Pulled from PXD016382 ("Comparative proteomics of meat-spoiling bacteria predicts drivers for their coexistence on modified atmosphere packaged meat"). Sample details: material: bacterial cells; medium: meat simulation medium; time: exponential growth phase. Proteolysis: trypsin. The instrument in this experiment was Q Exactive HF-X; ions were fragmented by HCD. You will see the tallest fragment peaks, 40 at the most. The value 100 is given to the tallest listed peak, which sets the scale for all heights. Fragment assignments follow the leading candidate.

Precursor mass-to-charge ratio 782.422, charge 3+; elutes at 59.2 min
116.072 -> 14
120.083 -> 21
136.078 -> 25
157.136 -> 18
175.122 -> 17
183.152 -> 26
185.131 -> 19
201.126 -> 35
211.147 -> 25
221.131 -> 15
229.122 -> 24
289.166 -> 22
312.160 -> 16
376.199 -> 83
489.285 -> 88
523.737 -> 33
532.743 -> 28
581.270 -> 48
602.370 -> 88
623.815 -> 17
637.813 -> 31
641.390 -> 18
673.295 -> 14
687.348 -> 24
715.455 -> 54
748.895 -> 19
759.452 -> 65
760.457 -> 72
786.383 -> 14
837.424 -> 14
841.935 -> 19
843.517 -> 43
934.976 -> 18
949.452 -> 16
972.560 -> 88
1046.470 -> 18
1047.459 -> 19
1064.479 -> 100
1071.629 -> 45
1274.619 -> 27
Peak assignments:
| m/z | ion |
|---|---|
| 175.12 | y(1) +R |
| 289.17 | y(2) +N |
| 376.20 | y(3) +S |
| 489.29 | y(4) +L |
| 602.37 | y(5) +L |
| 715.46 | y(6) +L |
| 843.52 | y(7) +Q |
| 972.56 | y(8) +E |
| 1071.63 | y(9) +V |
| 641.39 | y(11)^2 +PL |
| 673.30 | b(6) |
| 786.38 | b(7) +I |
| 949.45 | b(8) +Y |
| 1064.48 | b(9) +D |
| 532.74 | b(9)^2 |
| 581.27 | b(10)^2 +P |
| 1274.62 | b(11) +L |
| 637.81 | b(11)^2 |
| 687.35 | b(12)^2 +V |
| 1046.47 | b(9)-18 |
| 1047.46 | b(9)-17 |
| 523.74 | b(9)-18^2 |
| 183.15 | internal-PL-28 |
| 201.13 | internal-LS |
| 211.15 | internal-PL |
| 229.12 | internal-DI |
| 136.08 | Y immonium |
Proposed peptide: QSERGDIYDPLVEQLLLSNR
Confidence: 99%
Mods: none; Elemental formula: C101H165N29O35; Organism: Carnobacterium divergens; Neutral mass: 2344.244 Da; Order taken from the database: Q1-D6